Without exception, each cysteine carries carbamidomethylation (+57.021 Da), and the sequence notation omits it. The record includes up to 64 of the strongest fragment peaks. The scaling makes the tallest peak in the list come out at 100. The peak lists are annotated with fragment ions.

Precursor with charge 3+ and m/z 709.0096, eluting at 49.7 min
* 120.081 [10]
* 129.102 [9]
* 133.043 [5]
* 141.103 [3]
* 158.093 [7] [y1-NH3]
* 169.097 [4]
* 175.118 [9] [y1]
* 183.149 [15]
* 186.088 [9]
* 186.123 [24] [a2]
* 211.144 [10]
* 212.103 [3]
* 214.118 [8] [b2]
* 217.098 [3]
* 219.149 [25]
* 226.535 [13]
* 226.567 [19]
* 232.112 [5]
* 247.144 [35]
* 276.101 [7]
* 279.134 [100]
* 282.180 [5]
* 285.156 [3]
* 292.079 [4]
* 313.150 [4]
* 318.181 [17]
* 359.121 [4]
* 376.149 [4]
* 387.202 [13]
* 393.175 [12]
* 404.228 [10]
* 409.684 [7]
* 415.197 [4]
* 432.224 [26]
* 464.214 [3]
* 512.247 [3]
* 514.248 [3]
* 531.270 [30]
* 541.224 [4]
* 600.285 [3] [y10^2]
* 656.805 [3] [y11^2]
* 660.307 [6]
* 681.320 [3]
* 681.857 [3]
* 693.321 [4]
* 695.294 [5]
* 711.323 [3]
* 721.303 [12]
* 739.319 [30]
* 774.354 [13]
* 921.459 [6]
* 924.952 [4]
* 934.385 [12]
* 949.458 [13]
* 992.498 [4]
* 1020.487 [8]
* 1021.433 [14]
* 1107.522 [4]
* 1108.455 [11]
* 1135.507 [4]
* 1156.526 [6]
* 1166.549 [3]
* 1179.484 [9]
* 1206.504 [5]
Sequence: NVEEDIIINGHTHLM[+15.9949]M[+15.9949]AR 60%
Measured neutral mass: 2124.007 Da

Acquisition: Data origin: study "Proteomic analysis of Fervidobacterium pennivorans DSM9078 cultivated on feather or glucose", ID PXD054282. The sample was prepared from Fervidobacterium pennivorans DSM 9078. The study asks which enzymes the thermophilic anaerobe Fervidobacterium pennivorans DSM 9078 uses to degrade chicken feather keratin. Cells were grown with feather or glucose as the sole carbon source, and both the cellular proteome and the exoproteome were analysed by label-free shotgun proteomics. Protein digestion was performed with trypsin. What were the spectra measured on? Orbitrap Exploris 480.